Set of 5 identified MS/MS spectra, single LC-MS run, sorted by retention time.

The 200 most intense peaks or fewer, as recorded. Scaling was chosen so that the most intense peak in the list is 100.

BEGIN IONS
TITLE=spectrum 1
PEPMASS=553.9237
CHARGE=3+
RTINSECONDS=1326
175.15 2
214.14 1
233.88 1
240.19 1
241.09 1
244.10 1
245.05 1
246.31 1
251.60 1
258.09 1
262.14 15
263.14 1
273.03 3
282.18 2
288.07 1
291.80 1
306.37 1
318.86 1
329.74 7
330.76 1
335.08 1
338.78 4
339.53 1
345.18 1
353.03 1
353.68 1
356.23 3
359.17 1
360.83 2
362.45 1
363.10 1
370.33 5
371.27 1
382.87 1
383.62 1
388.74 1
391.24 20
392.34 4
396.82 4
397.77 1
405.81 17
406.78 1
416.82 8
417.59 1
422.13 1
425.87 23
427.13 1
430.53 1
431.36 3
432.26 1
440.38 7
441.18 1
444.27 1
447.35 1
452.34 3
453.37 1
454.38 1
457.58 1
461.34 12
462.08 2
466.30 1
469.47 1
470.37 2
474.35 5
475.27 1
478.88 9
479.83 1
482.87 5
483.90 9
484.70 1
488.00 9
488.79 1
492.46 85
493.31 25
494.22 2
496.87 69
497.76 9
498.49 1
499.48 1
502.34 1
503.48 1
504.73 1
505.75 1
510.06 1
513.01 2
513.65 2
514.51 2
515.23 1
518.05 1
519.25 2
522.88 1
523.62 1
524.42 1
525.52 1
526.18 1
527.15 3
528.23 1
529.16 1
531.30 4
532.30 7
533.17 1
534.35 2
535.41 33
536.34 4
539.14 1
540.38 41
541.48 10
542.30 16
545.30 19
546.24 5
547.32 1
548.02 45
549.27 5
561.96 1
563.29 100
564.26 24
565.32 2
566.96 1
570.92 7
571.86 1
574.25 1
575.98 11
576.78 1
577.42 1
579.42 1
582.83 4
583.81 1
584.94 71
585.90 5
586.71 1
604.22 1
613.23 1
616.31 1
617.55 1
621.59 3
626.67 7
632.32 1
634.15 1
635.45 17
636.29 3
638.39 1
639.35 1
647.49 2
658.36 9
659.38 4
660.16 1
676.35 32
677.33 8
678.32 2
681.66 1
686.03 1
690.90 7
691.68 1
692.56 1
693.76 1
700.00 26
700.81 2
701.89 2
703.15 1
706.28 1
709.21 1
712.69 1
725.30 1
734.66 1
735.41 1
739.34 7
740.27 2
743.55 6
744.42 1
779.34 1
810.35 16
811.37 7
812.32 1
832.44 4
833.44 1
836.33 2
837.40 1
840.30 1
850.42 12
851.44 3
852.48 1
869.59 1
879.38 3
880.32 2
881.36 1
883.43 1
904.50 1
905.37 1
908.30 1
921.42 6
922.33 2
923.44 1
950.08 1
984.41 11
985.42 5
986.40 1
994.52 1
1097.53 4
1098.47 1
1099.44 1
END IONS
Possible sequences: {"TRSC[+71.0371]GYAC[+71.0371]IATESR": 0.90}
Source protein: Isthmin-1 (Ism1, A2ATD1)
Observed mass: 1658.749 Da
Peak assignments:
m/z 262.14: y2
m/z 282.18: y5^2
m/z 391.24: y3
m/z 392.34: y3 iso1
m/z 405.81: b7^2
m/z 425.87: y7^2
m/z 461.34: y8^2
m/z 483.90: b8-H2O^2
m/z 492.46: b8^2 or y4
m/z 519.25: b4
m/z 540.38: b9-H2O^2
m/z 545.30: y5-H2O
m/z 548.02: precursor-H2O^3
m/z 563.29: y5
m/z 564.26: y5 iso1
m/z 575.98: b10-H2O^2
m/z 584.94: b10^2
m/z 635.45: b11^2
m/z 658.36: y11^2 or y6-H2O
m/z 676.35: y6
m/z 677.33: y6 iso1
m/z 700.00: b12^2
m/z 701.89: y12^2
m/z 739.34: b6
m/z 740.27: b6 iso1
m/z 810.35: b7
m/z 811.37: b7 iso1
m/z 832.44: y7-H2O
m/z 833.44: y7-H2O iso1
m/z 850.42: y7
m/z 851.44: y7 iso1
m/z 921.42: y8
m/z 922.33: y8 iso1
m/z 984.41: b8
m/z 985.42: b8 iso1
m/z 1097.53: b9
m/z 1098.47: b9 iso1

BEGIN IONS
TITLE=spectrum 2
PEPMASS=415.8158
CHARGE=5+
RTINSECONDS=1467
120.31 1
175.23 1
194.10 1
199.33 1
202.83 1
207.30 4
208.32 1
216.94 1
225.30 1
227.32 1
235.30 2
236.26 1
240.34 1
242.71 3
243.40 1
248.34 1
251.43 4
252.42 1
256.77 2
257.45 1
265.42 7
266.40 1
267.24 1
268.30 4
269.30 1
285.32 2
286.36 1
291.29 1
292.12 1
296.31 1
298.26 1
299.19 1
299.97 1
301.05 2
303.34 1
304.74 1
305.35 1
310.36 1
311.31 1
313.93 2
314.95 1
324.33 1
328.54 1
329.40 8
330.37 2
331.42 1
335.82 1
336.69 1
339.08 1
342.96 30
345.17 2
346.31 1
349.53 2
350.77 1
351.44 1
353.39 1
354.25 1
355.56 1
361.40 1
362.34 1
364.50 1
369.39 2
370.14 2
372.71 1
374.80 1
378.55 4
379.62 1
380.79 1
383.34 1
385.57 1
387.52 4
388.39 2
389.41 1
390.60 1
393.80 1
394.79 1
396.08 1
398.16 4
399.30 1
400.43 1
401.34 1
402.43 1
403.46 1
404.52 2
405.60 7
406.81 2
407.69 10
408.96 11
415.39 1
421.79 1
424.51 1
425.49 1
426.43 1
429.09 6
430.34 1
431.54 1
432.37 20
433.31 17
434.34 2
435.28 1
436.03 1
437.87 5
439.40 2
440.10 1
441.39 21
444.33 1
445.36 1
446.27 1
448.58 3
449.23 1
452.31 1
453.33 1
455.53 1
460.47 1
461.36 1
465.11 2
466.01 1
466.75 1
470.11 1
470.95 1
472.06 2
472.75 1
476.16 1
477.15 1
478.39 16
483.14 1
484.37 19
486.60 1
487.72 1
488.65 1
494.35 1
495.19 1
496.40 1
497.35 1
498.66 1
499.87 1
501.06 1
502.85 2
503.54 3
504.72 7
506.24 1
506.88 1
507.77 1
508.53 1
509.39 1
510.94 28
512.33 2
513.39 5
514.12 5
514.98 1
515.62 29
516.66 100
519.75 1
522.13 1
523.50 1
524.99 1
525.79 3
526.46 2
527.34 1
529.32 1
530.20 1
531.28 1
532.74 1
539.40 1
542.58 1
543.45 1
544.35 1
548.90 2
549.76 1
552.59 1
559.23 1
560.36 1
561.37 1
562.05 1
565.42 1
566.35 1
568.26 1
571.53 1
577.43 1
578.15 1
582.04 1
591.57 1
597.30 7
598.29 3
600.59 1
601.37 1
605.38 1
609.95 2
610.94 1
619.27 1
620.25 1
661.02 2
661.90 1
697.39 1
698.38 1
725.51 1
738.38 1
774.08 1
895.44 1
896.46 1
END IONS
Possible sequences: {"QRFPPETGHPSLQRDGPR": 0.99}
Bonds covered: 6 of 17
Source protein: Isthmin-1 (Ism1, A2ATD1)
Observed mass: 2074.043 Da
Residues the ladder does not order: Q1-F3, G8-H9, P10-D15, G16-R18
Peak assignments:
m/z 329.40: y3
m/z 342.96: y9^3
m/z 407.69: y11^3
m/z 432.37: b3
m/z 441.39: y12^3
m/z 484.37: y13^3
m/z 512.33: b4-NH3
m/z 513.39: y9^2
m/z 516.66: y14^3 or b9-H2O^2
m/z 525.79: b9^2

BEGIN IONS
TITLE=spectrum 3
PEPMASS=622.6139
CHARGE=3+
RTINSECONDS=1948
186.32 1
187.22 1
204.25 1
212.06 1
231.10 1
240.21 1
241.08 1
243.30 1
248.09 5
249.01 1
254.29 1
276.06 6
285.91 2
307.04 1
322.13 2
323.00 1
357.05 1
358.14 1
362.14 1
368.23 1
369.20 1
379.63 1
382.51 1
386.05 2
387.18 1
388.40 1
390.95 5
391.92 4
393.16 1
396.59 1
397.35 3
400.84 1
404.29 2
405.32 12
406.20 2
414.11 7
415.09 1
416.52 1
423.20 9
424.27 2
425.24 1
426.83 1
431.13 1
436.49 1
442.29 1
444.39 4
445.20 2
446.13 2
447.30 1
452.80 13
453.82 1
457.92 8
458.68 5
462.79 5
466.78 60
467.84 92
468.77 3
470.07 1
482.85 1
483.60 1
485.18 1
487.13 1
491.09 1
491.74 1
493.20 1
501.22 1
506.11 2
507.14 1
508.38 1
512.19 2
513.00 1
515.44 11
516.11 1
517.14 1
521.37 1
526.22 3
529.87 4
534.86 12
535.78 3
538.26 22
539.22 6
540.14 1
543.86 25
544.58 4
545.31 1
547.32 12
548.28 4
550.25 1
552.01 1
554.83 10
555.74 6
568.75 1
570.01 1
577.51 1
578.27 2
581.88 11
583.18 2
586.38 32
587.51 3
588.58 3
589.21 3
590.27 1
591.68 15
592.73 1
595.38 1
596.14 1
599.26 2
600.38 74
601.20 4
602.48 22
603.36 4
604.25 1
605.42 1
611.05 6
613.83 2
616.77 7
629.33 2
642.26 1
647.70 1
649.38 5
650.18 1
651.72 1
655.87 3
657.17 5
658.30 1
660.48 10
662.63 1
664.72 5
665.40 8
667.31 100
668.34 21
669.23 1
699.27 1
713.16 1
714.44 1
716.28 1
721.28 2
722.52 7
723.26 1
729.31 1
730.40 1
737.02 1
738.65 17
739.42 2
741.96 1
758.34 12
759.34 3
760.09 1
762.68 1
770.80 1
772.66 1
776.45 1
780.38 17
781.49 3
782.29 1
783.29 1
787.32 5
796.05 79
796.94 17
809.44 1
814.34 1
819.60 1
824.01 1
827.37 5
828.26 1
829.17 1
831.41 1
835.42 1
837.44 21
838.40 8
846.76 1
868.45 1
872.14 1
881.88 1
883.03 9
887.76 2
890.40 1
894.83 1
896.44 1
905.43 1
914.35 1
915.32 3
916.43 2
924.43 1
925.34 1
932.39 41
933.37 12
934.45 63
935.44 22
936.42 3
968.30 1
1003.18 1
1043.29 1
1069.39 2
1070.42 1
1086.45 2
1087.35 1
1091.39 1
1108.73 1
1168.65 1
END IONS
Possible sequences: {"TC[+71.0371]DRPNC[+71.0371]PGIEDTFR": 0.90}
Source protein: Isthmin-1 (Ism1, A2ATD1)
Observed mass: 1864.820 Da
Peak assignments:
m/z 248.09: a2
m/z 276.06: b2
m/z 405.32: y3-H2O
m/z 406.20: y3-H2O iso1
m/z 423.20: y3
m/z 424.27: y3 iso1
m/z 466.78: b7^2
m/z 467.84: y8^2
m/z 515.44: b8^2
m/z 534.86: b9-H2O^2
m/z 538.26: y4
m/z 539.22: y4 iso1
m/z 543.86: b9^2
m/z 547.32: b4
m/z 548.28: b4 iso1
m/z 554.83: y9^2
m/z 600.38: b10^2
m/z 649.38: y5-H2O
m/z 650.18: y5-H2O iso1
m/z 660.48: y11^2
m/z 664.72: b11^2
m/z 667.31: y5
m/z 668.34: y5 iso1
m/z 722.52: b12^2
m/z 738.65: y12^2
m/z 758.34: b6
m/z 759.34: b6 iso1
m/z 780.38: y6
m/z 781.49: y6 iso1
m/z 796.05: y13^2
m/z 837.44: y7
m/z 838.40: y7 iso1
m/z 883.03: y14^2
m/z 915.32: b7-NH3
m/z 932.39: b7
m/z 933.37: b7 iso1
m/z 934.45: y8
m/z 935.44: y8 iso1
m/z 1086.45: b9
m/z 1087.35: b9 iso1

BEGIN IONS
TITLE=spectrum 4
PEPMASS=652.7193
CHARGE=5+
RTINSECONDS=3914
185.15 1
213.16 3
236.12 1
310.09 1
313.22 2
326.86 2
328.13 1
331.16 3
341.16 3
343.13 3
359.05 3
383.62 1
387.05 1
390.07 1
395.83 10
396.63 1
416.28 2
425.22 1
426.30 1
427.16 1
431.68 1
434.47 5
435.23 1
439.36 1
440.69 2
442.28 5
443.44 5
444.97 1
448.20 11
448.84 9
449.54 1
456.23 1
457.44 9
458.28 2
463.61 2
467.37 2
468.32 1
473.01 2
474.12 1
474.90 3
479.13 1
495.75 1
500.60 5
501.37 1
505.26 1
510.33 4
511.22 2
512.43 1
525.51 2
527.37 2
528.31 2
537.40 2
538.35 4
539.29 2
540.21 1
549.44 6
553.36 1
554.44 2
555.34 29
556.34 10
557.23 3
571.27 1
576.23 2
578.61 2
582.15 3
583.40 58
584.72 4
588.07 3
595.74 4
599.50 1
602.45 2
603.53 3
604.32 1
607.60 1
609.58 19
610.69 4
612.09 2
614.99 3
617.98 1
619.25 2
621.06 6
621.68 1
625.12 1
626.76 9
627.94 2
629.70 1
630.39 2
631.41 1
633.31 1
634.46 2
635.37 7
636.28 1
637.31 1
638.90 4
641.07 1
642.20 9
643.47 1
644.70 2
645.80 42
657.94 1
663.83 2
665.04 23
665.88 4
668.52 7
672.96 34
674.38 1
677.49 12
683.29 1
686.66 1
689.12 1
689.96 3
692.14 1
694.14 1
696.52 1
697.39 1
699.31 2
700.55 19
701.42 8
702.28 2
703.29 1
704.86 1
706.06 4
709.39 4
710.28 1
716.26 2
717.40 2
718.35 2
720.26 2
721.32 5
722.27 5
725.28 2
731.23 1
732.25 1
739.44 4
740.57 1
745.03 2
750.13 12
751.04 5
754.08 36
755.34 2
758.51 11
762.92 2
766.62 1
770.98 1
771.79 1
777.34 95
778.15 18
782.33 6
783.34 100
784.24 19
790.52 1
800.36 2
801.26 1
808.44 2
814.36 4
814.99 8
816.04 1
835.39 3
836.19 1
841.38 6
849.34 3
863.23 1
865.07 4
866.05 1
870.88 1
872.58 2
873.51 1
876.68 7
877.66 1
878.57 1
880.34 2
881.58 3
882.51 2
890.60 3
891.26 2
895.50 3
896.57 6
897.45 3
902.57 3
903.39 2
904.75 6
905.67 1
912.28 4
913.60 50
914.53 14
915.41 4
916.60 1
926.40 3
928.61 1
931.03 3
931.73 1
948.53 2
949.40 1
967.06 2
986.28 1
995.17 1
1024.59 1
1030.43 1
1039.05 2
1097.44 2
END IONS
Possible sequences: {"VINDLPSC[+71.0371]PC[+71.0371]SYPTEVAYSTADIFDRIK": 0.90}
Source protein: Isthmin-1 (Ism1, A2ATD1)
Observed mass: 3258.560 Da
Peak assignments:
m/z 213.16: b2
m/z 416.28: y3
m/z 442.28: b4
m/z 457.44: b8^2
m/z 555.34: b5
m/z 556.34: b5 iso1
m/z 583.40: y10^2
m/z 609.58: y16^3
m/z 665.04: y11^2
m/z 700.55: y12^2
m/z 739.44: b7
m/z 740.57: b7 iso1
m/z 750.13: y13^2
m/z 783.34: y20^3
m/z 913.60: y16^2

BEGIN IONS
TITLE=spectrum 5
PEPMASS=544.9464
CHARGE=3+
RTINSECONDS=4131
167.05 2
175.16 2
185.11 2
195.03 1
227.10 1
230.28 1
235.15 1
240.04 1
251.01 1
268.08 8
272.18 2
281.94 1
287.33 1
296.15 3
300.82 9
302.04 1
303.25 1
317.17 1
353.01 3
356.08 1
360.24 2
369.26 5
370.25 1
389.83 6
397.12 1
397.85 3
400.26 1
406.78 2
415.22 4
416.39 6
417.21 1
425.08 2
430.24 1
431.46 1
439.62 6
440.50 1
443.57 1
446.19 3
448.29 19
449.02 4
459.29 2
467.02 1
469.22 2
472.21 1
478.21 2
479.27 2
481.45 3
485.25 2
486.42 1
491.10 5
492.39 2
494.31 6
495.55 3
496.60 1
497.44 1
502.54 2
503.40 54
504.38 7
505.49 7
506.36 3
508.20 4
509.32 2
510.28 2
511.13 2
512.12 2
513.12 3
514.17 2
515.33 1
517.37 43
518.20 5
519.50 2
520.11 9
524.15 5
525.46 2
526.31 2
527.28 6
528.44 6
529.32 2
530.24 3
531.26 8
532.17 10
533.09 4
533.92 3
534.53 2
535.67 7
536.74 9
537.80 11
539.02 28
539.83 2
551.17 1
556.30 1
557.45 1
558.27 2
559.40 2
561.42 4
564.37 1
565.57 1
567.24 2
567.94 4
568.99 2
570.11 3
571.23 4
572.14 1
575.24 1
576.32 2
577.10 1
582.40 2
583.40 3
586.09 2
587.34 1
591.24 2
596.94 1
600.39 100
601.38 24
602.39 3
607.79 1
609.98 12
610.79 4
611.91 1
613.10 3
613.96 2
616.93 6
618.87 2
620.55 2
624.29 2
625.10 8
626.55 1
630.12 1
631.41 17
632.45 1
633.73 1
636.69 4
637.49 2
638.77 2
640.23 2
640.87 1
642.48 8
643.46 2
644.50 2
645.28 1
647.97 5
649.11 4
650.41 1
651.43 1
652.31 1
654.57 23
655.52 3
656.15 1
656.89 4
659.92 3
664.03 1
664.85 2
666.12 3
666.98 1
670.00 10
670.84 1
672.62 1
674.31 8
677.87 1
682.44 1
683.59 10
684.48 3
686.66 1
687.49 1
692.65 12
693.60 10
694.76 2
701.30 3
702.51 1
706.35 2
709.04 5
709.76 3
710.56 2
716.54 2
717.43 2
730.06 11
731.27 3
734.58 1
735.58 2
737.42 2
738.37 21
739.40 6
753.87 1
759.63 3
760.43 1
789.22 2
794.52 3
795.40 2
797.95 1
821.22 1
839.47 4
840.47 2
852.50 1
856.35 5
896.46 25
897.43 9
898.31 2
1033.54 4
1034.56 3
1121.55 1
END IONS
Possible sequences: {"[Gln->pyro-Glu]-QRFPPETGHPSLQR": 0.99}
Bonds covered: 8 of 13
Source protein: Isthmin-1 (Ism1, A2ATD1)
Observed mass: 1631.817 Da
Residues the ladder does not order: Q1-R2, P4-E6, S11-Q13
Peak assignments:
m/z 175.16: y1
m/z 268.08: b2
m/z 300.82: y5^2
m/z 415.22: b3
m/z 448.29: y8^2
m/z 494.31: b4-H2O
m/z 503.40: y4
m/z 504.38: y4 iso1
m/z 517.37: b9^2
m/z 539.02: precursor-H2O^3
m/z 583.40: y5-NH3
m/z 600.39: y5
m/z 601.38: y5 iso1
m/z 609.98: y11^2
m/z 683.59: y12^2
m/z 730.06: b13^2
m/z 737.42: y6
m/z 738.37: b6
m/z 739.40: b6 iso1
m/z 794.52: y7
m/z 839.47: b7
m/z 840.47: b7 iso1
m/z 896.46: b8
m/z 897.43: b8 iso1
m/z 1033.54: b9
m/z 1034.56: b9 iso1

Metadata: Species sampled: Mus musculus. Purity check of recombinant His-tagged mouse ISM1 (isthmin 1) protein by LC-MS, counting spectra and unique peptides. A single run of the purified protein. Recombinant His-tagged mouse ISM1 protein, purified; LC-MS on an Agilent 6220 time-of-flight instrument. Sample conditions: material: purified recombinant protein (ISM1-His); genotype: recombinant His-tagged Ism1; method: LC-MS, 6220 time-of-flight. Enzyme used for proteolysis: trypsin. Precursors were fragmented using CID. Fragment tolerance: 0.5 m/z.